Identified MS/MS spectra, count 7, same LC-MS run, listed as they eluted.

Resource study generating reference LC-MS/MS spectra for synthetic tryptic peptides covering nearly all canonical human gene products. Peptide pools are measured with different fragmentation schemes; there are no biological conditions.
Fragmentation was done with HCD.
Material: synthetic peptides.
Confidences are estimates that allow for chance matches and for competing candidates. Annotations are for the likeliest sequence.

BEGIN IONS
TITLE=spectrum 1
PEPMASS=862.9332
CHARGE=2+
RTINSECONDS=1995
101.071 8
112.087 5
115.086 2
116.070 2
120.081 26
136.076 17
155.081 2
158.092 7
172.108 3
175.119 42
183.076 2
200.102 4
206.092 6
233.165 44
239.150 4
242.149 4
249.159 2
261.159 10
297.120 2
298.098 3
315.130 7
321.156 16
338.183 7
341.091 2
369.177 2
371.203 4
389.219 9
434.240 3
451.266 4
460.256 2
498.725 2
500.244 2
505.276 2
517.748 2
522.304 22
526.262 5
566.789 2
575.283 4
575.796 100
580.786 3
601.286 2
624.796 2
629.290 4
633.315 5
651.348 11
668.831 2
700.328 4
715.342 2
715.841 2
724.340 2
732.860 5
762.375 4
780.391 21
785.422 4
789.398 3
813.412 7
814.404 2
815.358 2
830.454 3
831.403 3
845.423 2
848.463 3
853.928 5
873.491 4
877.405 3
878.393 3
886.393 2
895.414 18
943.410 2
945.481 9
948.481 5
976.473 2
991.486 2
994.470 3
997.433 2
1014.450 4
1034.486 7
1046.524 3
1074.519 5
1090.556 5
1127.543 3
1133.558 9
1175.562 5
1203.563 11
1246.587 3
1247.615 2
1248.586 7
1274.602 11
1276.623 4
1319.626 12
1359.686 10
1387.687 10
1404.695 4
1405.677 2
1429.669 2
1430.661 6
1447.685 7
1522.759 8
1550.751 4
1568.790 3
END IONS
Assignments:
y1 +R: 175.119
y2 +Y: 338.183
y3 +L: 451.266
y4 +A: 522.304
y5 +E: 651.348
y6 +E: 780.391
y7 +D: 895.414
y8²⁺ +R: 526.262
y9²⁺ +V: 575.796
y10²⁺ +D: 633.315
y11²⁺ +A: 668.831
y12²⁺ +Q: 732.860
y13²⁺ +I: 789.398
b2 +FI: 261.159
b3 +Q: 389.219
b4 +A: 460.256
b5 +D: 575.283
b7 +VR: 830.454
b8 +D: 945.481
b9 +E: 1074.519
b10 +E: 1203.563
b11 +A: 1274.602
b12 +L: 1387.687
b13 +Y: 1550.751
y1-NH3: 158.092
y2-NH3: 321.156
y3-NH3: 434.240
y4-NH3: 505.276
y6-H2O: 762.375
y7-H2O: 877.405
y7-NH3: 878.393
y8-NH3: 1034.486
y8-NH3²⁺: 517.748
y9-NH3: 1133.558
y9-H2O²⁺: 566.789
y10-NH3: 1248.586
y10-NH3²⁺: 624.796
y11-NH3: 1319.626
y12-NH3: 1447.685
y12-NH3²⁺: 724.340
b11-NH3²⁺: 629.290
a2: 233.165
a9: 1046.524
a10: 1175.562
a12: 1359.686
a13: 1522.759
precursor-H2O²⁺: 853.928
internal-QA-CO: 172.108
internal-QA: 200.102
internal-IQ: 242.149
internal-QAD: 315.130
internal-DVR: 371.203
internal-VRDE: 500.244
immonium Q: 101.071
immonium R-NH3: 112.087
immonium F: 120.081
immonium Y: 136.076
Proposed peptides:
1. FIQADVRDEEALYR (0.99)
PTMs: none; Theoretical neutral mass: 1723.8529 Da

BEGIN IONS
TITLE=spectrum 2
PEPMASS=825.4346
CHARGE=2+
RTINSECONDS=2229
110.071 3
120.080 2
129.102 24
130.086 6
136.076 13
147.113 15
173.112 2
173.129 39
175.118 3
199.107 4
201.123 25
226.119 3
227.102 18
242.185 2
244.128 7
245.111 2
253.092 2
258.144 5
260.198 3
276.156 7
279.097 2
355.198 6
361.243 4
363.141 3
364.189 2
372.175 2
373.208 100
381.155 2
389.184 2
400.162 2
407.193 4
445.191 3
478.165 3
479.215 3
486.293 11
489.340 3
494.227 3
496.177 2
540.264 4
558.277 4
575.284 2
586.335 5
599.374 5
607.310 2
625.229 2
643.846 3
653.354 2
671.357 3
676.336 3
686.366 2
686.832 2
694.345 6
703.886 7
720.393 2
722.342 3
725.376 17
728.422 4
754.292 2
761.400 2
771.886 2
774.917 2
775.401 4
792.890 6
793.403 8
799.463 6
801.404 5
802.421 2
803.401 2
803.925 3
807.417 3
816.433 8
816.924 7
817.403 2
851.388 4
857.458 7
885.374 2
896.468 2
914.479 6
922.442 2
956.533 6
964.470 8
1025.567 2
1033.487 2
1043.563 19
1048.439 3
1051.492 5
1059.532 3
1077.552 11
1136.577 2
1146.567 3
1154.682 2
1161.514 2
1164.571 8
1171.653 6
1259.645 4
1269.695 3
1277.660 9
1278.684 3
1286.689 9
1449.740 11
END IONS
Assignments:
y1 +K: 147.113
y2 +E: 276.156
y3 +P: 373.208
y4 +L: 486.293
y5 +L: 599.374
y6 +E: 728.422
y7 +E: 857.458
y8 +V: 956.533
y9 +S: 1043.563
y10 +K: 1171.653
y10²⁺: 586.335
y11 +D: 1286.689
y11²⁺: 643.846
y12 +Y: 1449.740
y12²⁺: 725.376
y13²⁺ +V: 774.917
b2 +TV: 201.123
b3 +Y: 364.189
b4 +D: 479.215
b5 +K: 607.310
b6 +S: 694.345
b7 +V: 793.403
b8 +E: 922.442
b9 +E: 1051.492
b10 +L: 1164.571
b11 +L: 1277.660
y1-H2O: 129.102
y1-NH3: 130.086
y2-H2O: 258.144
y3-H2O: 355.198
y9-H2O: 1025.567
b6-H2O: 676.336
b7-H2O: 775.401
b9-H2O: 1033.487
b10-H2O: 1146.567
b11-H2O: 1259.645
a2: 173.129
a10: 1136.577
precursor-H2O²⁺: 816.433
precursor-NH3²⁺: 816.924
internal-PE-CO: 199.107
internal-PE: 227.102
internal-DK: 244.128
internal-YD: 279.097
internal-EEL: 372.175
internal-YDK: 407.193
internal-SVEE: 445.191
internal-YDKS: 494.227
immonium Y: 136.076
Proposed peptides:
1. TVYDKSVEELLPEK (0.99)
PTMs: none; Theoretical neutral mass: 1648.8560 Da

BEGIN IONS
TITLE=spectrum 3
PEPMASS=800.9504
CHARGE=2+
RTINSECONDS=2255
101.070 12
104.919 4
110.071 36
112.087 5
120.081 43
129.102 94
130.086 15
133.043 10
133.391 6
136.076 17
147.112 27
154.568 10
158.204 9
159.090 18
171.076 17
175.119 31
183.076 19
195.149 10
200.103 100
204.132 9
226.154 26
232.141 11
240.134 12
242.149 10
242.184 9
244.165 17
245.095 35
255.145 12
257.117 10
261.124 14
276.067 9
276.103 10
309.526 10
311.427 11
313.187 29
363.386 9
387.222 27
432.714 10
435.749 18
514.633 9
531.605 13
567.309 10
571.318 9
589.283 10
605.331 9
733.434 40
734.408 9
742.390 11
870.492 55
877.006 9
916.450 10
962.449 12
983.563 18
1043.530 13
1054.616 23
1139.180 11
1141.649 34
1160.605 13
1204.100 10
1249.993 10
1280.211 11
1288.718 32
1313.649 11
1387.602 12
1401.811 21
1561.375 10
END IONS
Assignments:
y1 +K: 147.112
y2 +P: 244.165
y6: 733.434
y7 +H: 870.492
y7²⁺: 435.749
y9 +AL: 1054.616
y10 +S: 1141.649
y11 +F: 1288.718
y12 +L: 1401.811
b2 +AQ: 200.103
b3 +L: 313.187
y1-H2O: 129.102
y1-NH3: 130.086
y2-H2O: 226.154
b2-NH3: 183.076
internal-QL: 242.149
immonium Q: 101.070
immonium H: 110.071
immonium R-NH3: 112.087
immonium F: 120.081
immonium Y: 136.076
Proposed peptides:
1. AQLFSALHGYLRPK (0.99)
PTMs: none; Theoretical neutral mass: 1599.8885 Da

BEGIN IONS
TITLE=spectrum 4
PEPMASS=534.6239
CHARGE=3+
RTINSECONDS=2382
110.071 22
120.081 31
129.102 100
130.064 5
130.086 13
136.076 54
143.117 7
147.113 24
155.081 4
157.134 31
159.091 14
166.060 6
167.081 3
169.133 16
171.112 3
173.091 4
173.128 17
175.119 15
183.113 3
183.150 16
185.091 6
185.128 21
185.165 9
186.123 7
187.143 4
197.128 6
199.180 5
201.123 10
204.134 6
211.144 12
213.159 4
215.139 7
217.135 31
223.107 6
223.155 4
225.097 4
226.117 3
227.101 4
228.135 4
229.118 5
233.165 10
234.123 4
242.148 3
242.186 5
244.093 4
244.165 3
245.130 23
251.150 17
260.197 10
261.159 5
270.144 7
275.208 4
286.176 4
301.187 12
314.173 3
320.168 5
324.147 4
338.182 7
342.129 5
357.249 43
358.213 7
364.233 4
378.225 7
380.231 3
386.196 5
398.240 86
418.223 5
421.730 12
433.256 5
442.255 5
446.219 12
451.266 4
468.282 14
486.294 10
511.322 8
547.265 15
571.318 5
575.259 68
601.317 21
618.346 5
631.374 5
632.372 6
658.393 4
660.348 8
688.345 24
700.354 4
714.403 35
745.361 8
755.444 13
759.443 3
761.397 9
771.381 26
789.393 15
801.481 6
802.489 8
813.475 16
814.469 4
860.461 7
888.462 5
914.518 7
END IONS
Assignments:
y1 +K: 147.113
y2 +L: 260.197
y3 +P: 357.249
y4 +E: 486.294
y5 +D: 601.317
y6 +L: 714.403
y7 +V: 813.475
y8 +T: 914.518
b4: 446.219
b5 +E: 575.259
b6 +L: 688.345
b7 +T: 789.393
b8 +V: 888.462
y1-H2O: 129.102
y1-NH3: 130.086
y2-H2O: 242.186
y4-H2O: 468.282
b7-H2O: 771.381
b7-H2O²⁺: 386.196
a4: 418.223
a5: 547.265
a6: 660.348
a7: 761.397
a8: 860.461
internal-AEL: 314.173
internal-DEP: 342.129
Proposed peptides:
1. RMSAELTVLDEPLK (0.99)
PTMs: none; Theoretical neutral mass: 1600.8494 Da

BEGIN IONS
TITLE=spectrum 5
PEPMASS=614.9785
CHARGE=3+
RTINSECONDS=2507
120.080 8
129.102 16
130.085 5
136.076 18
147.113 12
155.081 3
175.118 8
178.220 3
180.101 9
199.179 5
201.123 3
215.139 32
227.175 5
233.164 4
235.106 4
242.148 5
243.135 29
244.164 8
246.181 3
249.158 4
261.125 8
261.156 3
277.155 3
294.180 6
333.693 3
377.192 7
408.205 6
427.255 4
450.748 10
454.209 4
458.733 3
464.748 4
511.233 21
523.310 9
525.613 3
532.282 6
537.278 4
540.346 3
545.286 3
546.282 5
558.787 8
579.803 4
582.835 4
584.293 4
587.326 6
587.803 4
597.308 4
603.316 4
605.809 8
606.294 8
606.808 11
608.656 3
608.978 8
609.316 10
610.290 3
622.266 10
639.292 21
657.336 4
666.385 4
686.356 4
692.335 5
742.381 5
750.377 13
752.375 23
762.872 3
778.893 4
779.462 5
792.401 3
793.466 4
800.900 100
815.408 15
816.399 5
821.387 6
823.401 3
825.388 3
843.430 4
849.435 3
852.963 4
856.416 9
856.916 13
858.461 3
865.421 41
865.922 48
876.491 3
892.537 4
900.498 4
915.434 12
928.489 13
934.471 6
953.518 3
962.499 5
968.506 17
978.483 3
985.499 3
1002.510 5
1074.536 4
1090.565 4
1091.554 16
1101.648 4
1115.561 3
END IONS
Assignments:
y1 +K: 147.113
y2 +F: 294.180
y3 +C(+57.02): 454.209
y4 +G: 511.233
y5 +Q: 639.292
y6 +L: 752.375
y7 +Y: 915.434
y10²⁺ +REI: 657.336
y11²⁺ +W: 750.377
y12²⁺ +T: 800.900
y13²⁺ +E: 865.421
b2 +IE: 243.135
b5 +TWR: 686.356
b6 +E: 815.408
b6²⁺: 408.205
b7 +I: 928.489
b7²⁺: 464.748
b8 +Y: 1091.554
b8²⁺: 546.282
y1-H2O: 129.102
y1-NH3: 130.085
y2-NH3: 277.155
y5-NH3: 622.266
y13-H2O²⁺: 856.416
y13-NH3²⁺: 856.916
b8-H2O²⁺: 537.278
a2: 215.139
a7: 900.498
precursor-H2O³⁺: 608.978
internal-LQ: 242.148
immonium F: 120.080
immonium Y: 136.076
precursor-H2O³⁺ isotope: 609.316
y13²⁺ isotope: 865.922
Proposed peptides:
1. IETWREIYLQGC(+57.02)FK (0.99)
PTMs: carbamidomethylation on C12; Theoretical neutral mass: 1841.9134 Da

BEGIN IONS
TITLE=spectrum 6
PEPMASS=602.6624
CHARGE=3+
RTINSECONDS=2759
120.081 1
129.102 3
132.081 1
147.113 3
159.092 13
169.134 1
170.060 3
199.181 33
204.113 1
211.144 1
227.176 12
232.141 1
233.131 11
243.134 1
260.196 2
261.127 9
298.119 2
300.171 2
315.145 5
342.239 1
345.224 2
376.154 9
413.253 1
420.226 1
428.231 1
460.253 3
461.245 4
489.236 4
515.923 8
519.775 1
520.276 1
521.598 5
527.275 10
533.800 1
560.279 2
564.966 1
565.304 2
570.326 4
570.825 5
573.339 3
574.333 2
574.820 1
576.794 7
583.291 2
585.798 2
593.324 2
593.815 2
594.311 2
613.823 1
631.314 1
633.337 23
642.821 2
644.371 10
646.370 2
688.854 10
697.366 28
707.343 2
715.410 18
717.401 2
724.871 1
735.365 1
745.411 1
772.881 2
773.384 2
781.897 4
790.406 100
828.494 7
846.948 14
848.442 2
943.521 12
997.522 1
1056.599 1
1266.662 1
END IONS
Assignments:
y1 +K: 147.113
y2 +L: 260.196
y3 +C(+57.02): 420.226
y4 +Y: 583.291
y8²⁺: 519.775
y9²⁺ +N: 576.794
y10²⁺ +L: 633.337
y11²⁺ +Q: 697.366
y12²⁺ +W: 790.406
y12³⁺: 527.275
y13²⁺ +L: 846.948
y13³⁺: 564.966
b2 +LL: 227.176
b3 +W: 413.253
y1-H2O: 129.102
y11-NH3²⁺: 688.854
y12-NH3²⁺: 781.897
a2: 199.181
internal-LE: 243.134
internal-LW: 300.171
internal-WQ: 315.145
internal-LWQ: 428.231
immonium W: 159.092
y8²⁺ isotope: 520.276
y13³⁺ isotope: 565.304
Proposed peptides:
1. LLWQLNGRLEYC(+57.02)LK (0.99)
PTMs: carbamidomethylation on C12; Theoretical neutral mass: 1804.9658 Da

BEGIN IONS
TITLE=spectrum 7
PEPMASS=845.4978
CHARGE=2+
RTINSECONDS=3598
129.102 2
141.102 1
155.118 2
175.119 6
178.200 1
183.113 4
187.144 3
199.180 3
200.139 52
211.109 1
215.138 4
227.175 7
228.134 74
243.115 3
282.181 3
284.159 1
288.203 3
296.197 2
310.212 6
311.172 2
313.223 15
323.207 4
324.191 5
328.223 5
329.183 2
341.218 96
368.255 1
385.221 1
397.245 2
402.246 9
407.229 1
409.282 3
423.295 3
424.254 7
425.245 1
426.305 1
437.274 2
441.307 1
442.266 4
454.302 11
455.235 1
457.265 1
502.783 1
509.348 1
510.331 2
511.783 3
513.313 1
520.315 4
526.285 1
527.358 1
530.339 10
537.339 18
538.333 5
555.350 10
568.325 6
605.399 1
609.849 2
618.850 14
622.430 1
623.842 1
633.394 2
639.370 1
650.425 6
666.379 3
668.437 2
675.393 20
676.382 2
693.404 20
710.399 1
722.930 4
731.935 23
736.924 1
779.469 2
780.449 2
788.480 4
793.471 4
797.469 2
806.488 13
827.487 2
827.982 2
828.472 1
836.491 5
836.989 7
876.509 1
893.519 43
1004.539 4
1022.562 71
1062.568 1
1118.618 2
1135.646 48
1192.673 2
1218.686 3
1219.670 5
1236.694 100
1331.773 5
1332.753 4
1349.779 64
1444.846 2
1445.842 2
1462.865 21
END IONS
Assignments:
y1 +R: 175.119
y2 +L: 288.203
y3 +N: 402.246
y4 +K: 530.339
y5 +Y: 693.404
y6 +L: 806.488
y7 +S: 893.519
y8 +E: 1022.562
y8²⁺: 511.783
y9 +I: 1135.646
y9²⁺: 568.325
y10 +T: 1236.694
y10²⁺: 618.850
y11 +L: 1349.779
y11²⁺: 675.393
y12 +L: 1462.865
y12²⁺: 731.935
y13²⁺ +L: 788.480
b2 +NL: 228.134
b3 +L: 341.218
b4 +L: 454.302
b5 +T: 555.350
b6 +I: 668.437
b7 +E: 797.469
y3-NH3: 385.221
y4-NH3: 513.313
y5-NH3: 676.382
y8-H2O²⁺: 502.783
y9-NH3: 1118.618
y10-H2O: 1218.686
y10-NH3: 1219.670
y10-H2O²⁺: 609.849
y11-H2O: 1331.773
y11-NH3: 1332.753
y12-H2O: 1444.846
y12-NH3: 1445.842
y12-H2O²⁺: 722.930
b2-NH3: 211.109
b3-H2O: 323.207
b3-NH3: 324.191
b4-NH3: 437.274
b5-H2O: 537.339
b6-H2O: 650.425
b7-H2O: 779.469
b7-NH3: 780.449
a2: 200.139
a3: 313.223
a4: 426.305
a5: 527.358
precursor-H2O²⁺: 836.491
precursor-NH3²⁺: 836.989
internal-LT-CO: 187.144
internal-LL-CO: 199.180
internal-LT: 215.138
internal-LL: 227.175
internal-LLT-H2O: 310.212
internal-LLT: 328.223
internal-LLLT: 441.307
internal-LTIE: 457.265
Proposed peptides:
1. NLLLTIESLYKNLR (0.99)
PTMs: none; Theoretical neutral mass: 1688.9825 Da